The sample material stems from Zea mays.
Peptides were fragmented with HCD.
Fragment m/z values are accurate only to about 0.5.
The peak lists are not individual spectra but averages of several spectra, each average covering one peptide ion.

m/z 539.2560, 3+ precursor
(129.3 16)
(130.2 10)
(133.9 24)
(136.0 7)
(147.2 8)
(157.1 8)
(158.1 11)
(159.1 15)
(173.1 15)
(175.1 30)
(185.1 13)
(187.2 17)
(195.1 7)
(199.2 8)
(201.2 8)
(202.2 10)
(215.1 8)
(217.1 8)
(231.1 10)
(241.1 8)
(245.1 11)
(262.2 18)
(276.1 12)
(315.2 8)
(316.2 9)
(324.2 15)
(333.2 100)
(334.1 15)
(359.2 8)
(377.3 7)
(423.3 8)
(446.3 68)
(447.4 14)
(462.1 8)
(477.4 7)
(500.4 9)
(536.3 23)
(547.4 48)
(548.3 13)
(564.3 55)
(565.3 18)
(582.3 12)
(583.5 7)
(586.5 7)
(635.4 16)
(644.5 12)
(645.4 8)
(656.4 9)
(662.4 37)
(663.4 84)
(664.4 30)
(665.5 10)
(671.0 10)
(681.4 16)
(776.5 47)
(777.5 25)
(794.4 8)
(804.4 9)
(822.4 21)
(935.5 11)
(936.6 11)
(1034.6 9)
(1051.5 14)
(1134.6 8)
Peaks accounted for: 175.1 y1, 262.2 y2, 333.2 y3, 446.3 y4, 547.4 y5, 662.4 y6, 822.4 y7, 935.5 y8, 1034.6 y9, 586.5 y10++, 582.3 b4, 681.4 b5, 794.4 b6, 157.1 y1-H2O, 158.1 y1-NH3, 315.2 y3-H2O, 316.2 y3-NH3, 804.4 y7-H2O, 241.1 b2-H2O, 564.3 b4-H2O, 663.4 b5-H2O, 776.5 b6-H2O, 1051.5 b8-H2O, 231.1 a2, 159.1 immonium W, 447.4 y4 M+1, 548.3 y5 M+1, 565.3 b4-H2O M+1, 664.4 b5-H2O M+1, 777.5 b6-H2O M+1
Peptide call: EEWHVLC(cam)DTLASR
How sure: 99%
Not ruled out: none in contention
Theoretical neutral mass: 1614.7460 Da; Matched intensity: 67%; Cleavages seen: 10 of 12; Stretches of unproven order: E1-W3